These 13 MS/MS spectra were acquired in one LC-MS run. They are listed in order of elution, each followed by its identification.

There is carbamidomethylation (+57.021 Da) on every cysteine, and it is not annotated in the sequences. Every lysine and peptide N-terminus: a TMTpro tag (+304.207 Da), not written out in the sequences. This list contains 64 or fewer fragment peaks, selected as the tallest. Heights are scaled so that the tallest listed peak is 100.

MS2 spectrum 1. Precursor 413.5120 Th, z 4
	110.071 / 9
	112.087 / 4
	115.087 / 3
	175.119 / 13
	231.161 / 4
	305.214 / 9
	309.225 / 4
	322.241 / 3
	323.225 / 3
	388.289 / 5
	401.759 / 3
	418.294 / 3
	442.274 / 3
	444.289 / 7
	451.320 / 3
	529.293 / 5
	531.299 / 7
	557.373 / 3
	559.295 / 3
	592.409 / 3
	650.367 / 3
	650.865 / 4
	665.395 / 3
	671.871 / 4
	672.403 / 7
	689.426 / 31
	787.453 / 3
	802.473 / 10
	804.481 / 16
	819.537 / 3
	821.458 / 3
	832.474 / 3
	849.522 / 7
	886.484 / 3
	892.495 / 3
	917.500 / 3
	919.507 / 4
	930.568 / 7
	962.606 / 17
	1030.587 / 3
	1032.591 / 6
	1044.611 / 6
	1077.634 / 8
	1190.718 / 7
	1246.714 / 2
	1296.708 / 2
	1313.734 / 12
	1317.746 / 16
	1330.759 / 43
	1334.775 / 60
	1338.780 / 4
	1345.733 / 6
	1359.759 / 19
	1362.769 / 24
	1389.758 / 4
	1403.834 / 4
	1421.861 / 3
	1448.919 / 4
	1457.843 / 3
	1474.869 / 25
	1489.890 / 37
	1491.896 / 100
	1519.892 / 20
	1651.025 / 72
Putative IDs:
1. RLDIQNKR, 99%
PTMs: only the fixed ones
Annotation:
1651.025 prec+
689.426 b3+
962.606 y5+
175.119 y1+
305.214 intact tag
1077.634 y6+
672.403 b3-NH3+
1190.718 y7+
930.568 b5+
849.522 y4+
1044.611 b6+
231.161 b1++
112.087 Imm-R-NH3
401.759 b4++
557.373 b2-NH3+

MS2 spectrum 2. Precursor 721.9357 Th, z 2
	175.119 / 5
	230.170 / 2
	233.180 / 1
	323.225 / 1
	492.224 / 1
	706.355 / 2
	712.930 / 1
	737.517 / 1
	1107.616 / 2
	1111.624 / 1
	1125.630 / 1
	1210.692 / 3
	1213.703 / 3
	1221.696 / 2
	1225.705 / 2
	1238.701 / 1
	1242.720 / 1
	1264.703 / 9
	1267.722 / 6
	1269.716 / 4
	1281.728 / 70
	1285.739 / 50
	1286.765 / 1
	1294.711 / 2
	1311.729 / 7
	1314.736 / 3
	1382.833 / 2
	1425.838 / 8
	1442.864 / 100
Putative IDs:
1. KLTGMER, 90%
PTMs: only the fixed ones
Organism: Rattus norvegicus
Annotation:
1442.864 prec+
175.119 y1+
706.355 y6+
737.517 b1+
712.930 prec-H2O++
492.224 y4+

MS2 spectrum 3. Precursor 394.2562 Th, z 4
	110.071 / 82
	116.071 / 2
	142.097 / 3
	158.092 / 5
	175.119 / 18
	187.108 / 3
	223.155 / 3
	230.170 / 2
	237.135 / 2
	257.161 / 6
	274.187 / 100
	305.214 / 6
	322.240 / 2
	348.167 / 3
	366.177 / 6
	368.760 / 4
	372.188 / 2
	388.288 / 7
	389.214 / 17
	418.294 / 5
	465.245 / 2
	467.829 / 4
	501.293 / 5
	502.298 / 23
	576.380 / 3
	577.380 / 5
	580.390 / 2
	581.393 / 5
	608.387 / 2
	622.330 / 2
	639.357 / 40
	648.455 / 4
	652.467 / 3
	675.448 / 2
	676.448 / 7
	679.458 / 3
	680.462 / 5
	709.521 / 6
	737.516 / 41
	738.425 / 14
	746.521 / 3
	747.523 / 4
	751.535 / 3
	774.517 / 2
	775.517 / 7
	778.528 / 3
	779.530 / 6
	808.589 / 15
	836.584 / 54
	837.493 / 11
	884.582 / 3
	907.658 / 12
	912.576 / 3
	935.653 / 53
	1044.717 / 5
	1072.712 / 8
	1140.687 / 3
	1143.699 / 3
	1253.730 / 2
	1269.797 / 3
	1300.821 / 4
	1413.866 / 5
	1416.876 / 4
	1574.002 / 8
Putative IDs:
1. KVVHLDVR, 99%
PTMs: only the fixed ones
Organism: Rattus norvegicus
Annotation:
274.187 y2+
110.071 Imm-H
836.584 b2+
935.653 b3+
737.516 b1+
639.357 y5+
502.298 y4+
175.119 y1+
389.214 y3+
808.589 a2+
738.425 y6+
907.658 a3+
837.493 y7+
1072.712 b4+
1574.002 prec+
709.521 a1+
257.161 y2-NH3+
305.214 intact tag
366.177 internal HLD
1044.717 a4+
158.092 y1-NH3+
1300.821 b6+
622.330 y5-NH3+
372.188 y3-NH3+
465.245 internal VHLD
237.135 internal VH

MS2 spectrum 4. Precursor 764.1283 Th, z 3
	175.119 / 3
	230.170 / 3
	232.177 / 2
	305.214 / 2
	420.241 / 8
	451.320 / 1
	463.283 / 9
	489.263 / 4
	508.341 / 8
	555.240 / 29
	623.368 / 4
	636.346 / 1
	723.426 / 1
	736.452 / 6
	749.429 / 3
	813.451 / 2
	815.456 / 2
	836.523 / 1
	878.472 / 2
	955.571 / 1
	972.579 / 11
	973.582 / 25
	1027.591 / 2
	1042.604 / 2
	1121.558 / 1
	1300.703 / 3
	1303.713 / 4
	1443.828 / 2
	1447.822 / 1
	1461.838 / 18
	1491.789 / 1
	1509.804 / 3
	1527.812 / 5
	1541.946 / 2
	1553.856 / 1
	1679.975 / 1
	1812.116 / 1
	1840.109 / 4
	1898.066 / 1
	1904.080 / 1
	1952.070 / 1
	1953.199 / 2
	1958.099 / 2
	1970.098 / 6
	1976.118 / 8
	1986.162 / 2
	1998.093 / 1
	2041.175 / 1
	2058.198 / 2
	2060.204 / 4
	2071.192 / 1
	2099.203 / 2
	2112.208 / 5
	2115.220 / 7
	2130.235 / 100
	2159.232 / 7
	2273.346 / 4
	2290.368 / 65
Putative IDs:
1. KKNEELGQLYR, 90%
PTMs: only the fixed ones
Organism: Rattus norvegicus
Annotation:
2290.368 prec+
1840.109 b8+
175.119 y1+
749.429 y6+
1953.199 b9+
878.472 y7+
305.214 intact tag
1541.946 b5+
1121.558 y9+
1553.856 y10+
636.346 y5+
1812.116 a8+

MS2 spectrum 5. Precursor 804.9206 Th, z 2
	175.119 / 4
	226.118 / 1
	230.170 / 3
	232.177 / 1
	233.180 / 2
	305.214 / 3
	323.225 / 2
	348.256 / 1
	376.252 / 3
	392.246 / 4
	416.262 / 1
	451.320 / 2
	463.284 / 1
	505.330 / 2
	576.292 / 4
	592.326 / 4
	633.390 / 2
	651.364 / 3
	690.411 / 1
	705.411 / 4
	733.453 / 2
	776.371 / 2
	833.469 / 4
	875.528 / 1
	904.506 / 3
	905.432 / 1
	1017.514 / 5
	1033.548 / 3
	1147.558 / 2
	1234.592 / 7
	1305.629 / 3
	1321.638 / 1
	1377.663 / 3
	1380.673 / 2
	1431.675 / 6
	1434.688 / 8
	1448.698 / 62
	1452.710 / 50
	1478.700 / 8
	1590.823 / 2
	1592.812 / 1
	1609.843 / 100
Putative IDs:
1. ASELQAECAGLR, 90%
PTMs: only the fixed ones
Organism: Rattus norvegicus
Annotation:
1017.514 y9+
576.292 y5+
175.119 y1+
833.469 b5+
592.326 b3+
705.411 b4+
376.252 b1+
904.506 b6+
1033.548 b7+
305.214 intact tag
776.371 y7+
348.256 a1+
1321.638 b10+
416.262 y4+
463.284 b2+

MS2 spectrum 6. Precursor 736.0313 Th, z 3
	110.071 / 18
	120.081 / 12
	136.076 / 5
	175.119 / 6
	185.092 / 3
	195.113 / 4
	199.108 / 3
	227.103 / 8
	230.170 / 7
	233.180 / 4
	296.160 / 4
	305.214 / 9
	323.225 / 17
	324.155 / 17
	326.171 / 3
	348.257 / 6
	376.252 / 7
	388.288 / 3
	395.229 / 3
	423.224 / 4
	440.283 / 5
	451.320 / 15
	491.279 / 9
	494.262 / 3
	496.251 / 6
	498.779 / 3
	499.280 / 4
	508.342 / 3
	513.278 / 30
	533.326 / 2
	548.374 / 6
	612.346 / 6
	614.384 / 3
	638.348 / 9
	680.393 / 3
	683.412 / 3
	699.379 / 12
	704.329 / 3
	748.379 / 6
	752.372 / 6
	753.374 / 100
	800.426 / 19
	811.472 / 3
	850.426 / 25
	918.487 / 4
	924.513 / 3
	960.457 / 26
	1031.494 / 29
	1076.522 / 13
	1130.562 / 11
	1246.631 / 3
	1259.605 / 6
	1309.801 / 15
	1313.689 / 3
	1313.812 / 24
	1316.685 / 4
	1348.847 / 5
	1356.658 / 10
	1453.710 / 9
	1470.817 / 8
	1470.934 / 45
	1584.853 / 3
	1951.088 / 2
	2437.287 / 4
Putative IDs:
1. ADFDPPEVACTSVPSGPR, 99%
PTMs: only the fixed ones
Annotation:
753.374 b4+
513.278 y5+
1031.494 y10+
960.457 y9+
850.426 b5+
800.426 y8+
324.155 internal PPE
1076.522 b7+
699.379 y7+
120.081 Imm-F
1130.562 y11+
1356.658 y13+
1453.710 y14+
491.279 b2+
638.348 b3+
305.214 intact tag
227.103 internal PE
376.252 b1+
612.346 y6+
496.251 y5-NH3+
348.257 a1+
1259.605 y12+
175.119 y1+
423.224 internal PPEV
195.113 internal PP
494.262 internal PPEVA
199.108 internal PE-CO
326.171 internal PEV
185.092 internal PS
1246.631 b9+

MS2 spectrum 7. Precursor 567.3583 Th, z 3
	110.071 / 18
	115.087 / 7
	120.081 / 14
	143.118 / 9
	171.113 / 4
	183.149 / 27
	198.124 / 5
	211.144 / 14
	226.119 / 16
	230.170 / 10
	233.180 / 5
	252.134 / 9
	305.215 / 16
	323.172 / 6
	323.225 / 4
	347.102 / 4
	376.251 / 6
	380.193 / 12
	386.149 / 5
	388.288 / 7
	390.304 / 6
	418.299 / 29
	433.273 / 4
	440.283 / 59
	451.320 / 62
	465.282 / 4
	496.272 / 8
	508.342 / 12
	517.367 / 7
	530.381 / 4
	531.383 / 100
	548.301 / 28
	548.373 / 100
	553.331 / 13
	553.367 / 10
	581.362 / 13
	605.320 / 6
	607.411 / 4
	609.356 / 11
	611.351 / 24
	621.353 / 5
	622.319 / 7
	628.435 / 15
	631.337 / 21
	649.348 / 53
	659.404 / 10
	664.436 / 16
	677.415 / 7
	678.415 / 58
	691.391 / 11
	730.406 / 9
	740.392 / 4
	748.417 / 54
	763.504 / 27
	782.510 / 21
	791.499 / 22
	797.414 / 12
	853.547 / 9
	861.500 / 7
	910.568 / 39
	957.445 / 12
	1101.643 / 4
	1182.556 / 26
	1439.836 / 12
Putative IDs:
1. LLPPGAGLEPK, 99%
PTMs: only the fixed ones
Organism: Rattus norvegicus
Annotation:
531.383 b2+
548.373 y2+
451.320 y1+
910.568 b7+
418.299 b1+
782.510 b5+
305.215 intact tag
226.119 internal PGA
628.435 b3+
380.193 internal PPGAG
659.404 y3-H2O+
853.547 b6+
252.134 internal PPG
677.415 y3+
390.304 a1+
323.172 internal PPGA

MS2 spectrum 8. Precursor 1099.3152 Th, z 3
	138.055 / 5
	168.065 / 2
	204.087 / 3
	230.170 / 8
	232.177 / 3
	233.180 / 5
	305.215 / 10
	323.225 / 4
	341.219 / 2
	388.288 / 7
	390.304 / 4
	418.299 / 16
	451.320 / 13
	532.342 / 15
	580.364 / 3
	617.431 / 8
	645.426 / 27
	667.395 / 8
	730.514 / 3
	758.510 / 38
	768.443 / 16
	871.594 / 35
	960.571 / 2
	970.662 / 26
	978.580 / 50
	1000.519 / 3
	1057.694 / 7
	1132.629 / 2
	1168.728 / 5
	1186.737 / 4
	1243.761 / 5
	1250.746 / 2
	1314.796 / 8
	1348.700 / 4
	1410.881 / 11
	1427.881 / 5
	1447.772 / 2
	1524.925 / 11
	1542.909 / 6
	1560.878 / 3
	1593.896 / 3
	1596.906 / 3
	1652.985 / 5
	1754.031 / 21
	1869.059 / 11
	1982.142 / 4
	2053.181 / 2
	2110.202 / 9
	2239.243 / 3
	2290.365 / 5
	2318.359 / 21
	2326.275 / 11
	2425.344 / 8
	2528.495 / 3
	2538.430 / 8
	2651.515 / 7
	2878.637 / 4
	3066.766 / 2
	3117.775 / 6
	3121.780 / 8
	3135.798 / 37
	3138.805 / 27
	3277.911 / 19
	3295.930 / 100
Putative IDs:
1. LNIIIVSEGAIDTQNKPITSEK, 99%
PTMs: only the fixed ones
Organism: Rattus norvegicus
Annotation:
3295.930 prec+
978.580 y6+
758.510 b4+
871.594 b5+
645.426 b3+
970.662 b6+
2318.359 b16+
1754.031 y10+
768.443 y4+
418.299 b1+
532.342 b2+
451.320 y1+
1869.059 y11+
1524.925 y8+
2326.275 y16+
1410.881 y7+
305.215 intact tag
2110.202 y14+
2538.430 y18+
2425.344 y17+
667.395 y3+
1314.796 b10+
617.431 a3+
1057.694 b7+
2651.515 y19+
1542.909 b12+
1243.761 b9+
1652.985 y9+
2290.365 a16+
1168.728 b8-H2O+
1427.881 b11+
1186.737 b8+
390.304 a1+
1982.142 y12+
2878.637 y21+
2528.495 b18+
580.364 y2+
2239.243 y15+
730.514 a4+
960.571 y6-H2O+
341.219 internal NII
2053.181 y13+

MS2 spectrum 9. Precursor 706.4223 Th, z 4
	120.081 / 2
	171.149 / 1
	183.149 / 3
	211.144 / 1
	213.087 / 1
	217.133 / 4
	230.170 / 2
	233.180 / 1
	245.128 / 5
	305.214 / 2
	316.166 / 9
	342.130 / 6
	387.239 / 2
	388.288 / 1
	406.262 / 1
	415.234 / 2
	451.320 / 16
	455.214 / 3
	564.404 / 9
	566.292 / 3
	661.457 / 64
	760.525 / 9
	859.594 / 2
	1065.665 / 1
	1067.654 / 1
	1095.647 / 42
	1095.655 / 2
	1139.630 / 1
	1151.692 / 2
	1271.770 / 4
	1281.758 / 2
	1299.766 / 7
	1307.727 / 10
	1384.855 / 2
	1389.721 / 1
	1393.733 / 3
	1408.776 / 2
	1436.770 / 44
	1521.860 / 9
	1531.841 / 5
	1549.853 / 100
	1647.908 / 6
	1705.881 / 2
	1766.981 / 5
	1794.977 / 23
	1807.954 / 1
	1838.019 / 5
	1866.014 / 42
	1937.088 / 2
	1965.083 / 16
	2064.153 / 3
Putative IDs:
1. TCPKPDELPFAVVVPLK, 99%
PTMs: only the fixed ones
Organism: Rattus norvegicus
Annotation:
1549.853 b8+
661.457 y3+
1436.770 b7+
1095.647 b4+
451.320 y1+
1307.727 b6+
1521.860 a8+
316.166 internal PFA
564.404 y2+
760.525 y4+
342.130 internal PDE
1531.841 b8-H2O+
245.128 internal PF
217.133 internal PF-CO
183.149 internal LP-CO
455.214 internal PDEL
566.292 b2+
415.234 internal PFAV
1408.776 a7+
305.214 intact tag
120.081 Imm-F
859.594 y5+
406.262 b1+
213.087 internal PD
211.144 internal LP
1067.654 a4+

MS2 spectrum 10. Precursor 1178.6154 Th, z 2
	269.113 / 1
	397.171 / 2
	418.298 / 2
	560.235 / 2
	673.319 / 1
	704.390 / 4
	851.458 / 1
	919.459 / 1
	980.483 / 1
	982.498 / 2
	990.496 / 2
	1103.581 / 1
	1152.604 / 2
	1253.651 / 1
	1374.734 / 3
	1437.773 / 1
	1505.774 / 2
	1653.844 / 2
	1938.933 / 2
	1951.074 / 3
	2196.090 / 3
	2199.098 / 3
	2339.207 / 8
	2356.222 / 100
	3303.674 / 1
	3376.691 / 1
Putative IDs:
1. LGNDFMGLTLASSQAVSNAR, 90%
PTMs: only the fixed ones
Annotation:
2356.222 prec+
704.390 b4+
1374.734 y14+
418.298 b1+
982.498 b6+
1938.933 y19+
990.496 y10+
1152.604 b8+
1505.774 y15+
919.459 y9+
851.458 b5+
1103.581 y11+
1437.773 b11+
1253.651 b9+

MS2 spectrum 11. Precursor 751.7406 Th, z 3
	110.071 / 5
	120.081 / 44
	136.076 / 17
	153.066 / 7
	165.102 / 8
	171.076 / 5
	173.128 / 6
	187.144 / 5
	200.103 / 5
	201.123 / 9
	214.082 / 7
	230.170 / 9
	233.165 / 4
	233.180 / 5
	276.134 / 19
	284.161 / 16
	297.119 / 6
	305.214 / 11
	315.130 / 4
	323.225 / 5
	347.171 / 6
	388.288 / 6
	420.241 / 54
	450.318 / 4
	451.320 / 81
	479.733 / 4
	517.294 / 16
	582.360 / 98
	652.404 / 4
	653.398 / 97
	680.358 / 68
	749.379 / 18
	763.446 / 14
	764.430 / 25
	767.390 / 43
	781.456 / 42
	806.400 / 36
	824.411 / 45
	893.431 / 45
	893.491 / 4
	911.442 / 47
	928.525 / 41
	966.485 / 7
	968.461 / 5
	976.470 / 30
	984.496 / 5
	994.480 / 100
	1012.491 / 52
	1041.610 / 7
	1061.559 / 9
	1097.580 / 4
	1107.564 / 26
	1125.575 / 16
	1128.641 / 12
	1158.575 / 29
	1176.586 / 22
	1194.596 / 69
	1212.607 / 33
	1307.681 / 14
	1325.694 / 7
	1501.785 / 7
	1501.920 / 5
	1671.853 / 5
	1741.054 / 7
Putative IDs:
1. DPYSGSTISLFQAMK, 99%
PTMs: only the fixed ones
Annotation:
994.480 b7-H2O+
582.360 y2+
653.398 y3+
451.320 y1+
1194.596 b9-H2O+
680.358 b3+
420.241 b1+
1012.491 b7+
911.442 b6+
824.411 b5+
893.431 b6-H2O+
120.081 Imm-F
767.390 b4+
781.456 y4+
928.525 y5+
806.400 b5-H2O+
1212.607 b9+
1107.564 b8-H2O+
764.430 y4-NH3+
276.134 internal FQ
749.379 b4-H2O+
136.076 Imm-Y
1125.575 b8+
517.294 b2+
763.446 y4-H2O+
1307.681 b10-H2O+
1128.641 y7+
305.214 intact tag
201.123 internal IS
1325.694 b10+
1041.610 y6+
347.171 internal FQA
173.128 internal IS-CO
984.496 a7+
1671.853 b13+
200.103 internal QA
1097.580 a8+

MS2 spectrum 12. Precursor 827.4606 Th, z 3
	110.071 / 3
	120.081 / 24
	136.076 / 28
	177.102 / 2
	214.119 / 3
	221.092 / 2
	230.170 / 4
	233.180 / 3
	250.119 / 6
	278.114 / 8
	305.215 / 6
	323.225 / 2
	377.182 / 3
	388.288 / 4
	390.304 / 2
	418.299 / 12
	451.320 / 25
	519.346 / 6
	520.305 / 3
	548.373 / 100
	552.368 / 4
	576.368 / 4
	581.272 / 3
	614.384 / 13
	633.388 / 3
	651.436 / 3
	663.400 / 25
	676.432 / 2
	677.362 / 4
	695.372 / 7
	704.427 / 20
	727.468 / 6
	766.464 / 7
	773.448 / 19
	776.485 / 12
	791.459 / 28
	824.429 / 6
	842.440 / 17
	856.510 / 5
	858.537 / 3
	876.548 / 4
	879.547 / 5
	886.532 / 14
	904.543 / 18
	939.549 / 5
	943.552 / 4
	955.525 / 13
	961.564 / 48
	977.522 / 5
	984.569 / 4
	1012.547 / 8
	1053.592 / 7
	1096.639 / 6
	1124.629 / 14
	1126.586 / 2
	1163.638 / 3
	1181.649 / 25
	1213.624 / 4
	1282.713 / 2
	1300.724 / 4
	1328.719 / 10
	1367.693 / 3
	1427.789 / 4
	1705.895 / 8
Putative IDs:
1. ITGQSLGYGFVNYIDPK, 99%
PTMs: only the fixed ones
Annotation:
548.373 y2+
961.564 b7+
136.076 Imm-Y
791.459 b5+
663.400 y3+
1181.649 b9+
451.320 y1+
120.081 Imm-F
704.427 b4+
773.448 b5-H2O+
904.543 b6+
886.532 b6-H2O+
1124.629 b8+
776.485 y4+
418.299 b1+
1328.719 b10+
278.114 internal NY
1053.592 y6+
250.119 internal NY-CO
1096.639 a8+
519.346 b2+
305.215 intact tag
939.549 y5+
1300.724 a10+
876.548 a6+
1427.789 b11+
576.368 b3+
943.552 b7-H2O+
214.119 internal VN
1163.638 b9-H2O+
377.182 internal VNY
390.304 a1+
221.092 internal GY
676.432 a4+
1282.713 y8-NH3+

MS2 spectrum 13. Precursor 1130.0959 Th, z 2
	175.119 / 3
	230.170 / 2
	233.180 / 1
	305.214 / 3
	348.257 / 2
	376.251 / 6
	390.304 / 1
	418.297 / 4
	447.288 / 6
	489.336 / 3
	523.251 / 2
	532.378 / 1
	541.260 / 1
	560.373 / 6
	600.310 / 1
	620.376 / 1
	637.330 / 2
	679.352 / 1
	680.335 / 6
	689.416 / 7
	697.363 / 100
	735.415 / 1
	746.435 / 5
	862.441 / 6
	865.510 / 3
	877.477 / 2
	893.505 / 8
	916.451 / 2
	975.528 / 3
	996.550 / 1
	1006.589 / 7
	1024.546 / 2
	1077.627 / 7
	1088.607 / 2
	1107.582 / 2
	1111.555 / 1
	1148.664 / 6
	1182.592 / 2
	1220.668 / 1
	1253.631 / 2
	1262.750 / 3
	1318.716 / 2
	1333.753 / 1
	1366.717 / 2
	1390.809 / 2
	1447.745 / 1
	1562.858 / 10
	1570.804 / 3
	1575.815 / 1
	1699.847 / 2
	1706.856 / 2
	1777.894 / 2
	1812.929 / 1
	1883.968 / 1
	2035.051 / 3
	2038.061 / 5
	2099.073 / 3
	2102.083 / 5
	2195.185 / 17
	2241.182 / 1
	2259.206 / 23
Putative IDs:
1. LAMQEFM[+15.9949]ILPVGAESFR, 90%
PTMs: oxidation on M7
Organism: Rattus norvegicus
Annotation:
862.441 y8+
418.297 b1+
175.119 y1+
975.528 y9+
489.336 b2+
305.214 intact tag
1777.894 y16-CH4SO+
877.477 b5+
1318.716 y12-CH4SO+
1107.582 b7-CH4SO+
1088.607 y10+
1024.546 b6+
1706.856 y15-CH4SO+
1220.668 b8-CH4SO+
390.304 a1+
620.376 b3+
1333.753 b9-CH4SO+
1575.815 y14-CH4SO+
996.550 a6+

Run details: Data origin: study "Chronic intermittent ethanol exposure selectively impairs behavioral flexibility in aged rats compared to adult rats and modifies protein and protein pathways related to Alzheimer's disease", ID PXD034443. The sample derives from Rattus norvegicus. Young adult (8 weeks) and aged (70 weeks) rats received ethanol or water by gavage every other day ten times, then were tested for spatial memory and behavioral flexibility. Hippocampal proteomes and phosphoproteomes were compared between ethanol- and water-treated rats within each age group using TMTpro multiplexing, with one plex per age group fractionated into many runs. The sample: material: hippocampus; time: aged (70 weeks old at start); tmt mix: ethanol gavage and water gavage rats; fraction: 14. Protease: trypsin. The mass spectrometer used for acquisition was Q Exactive HF.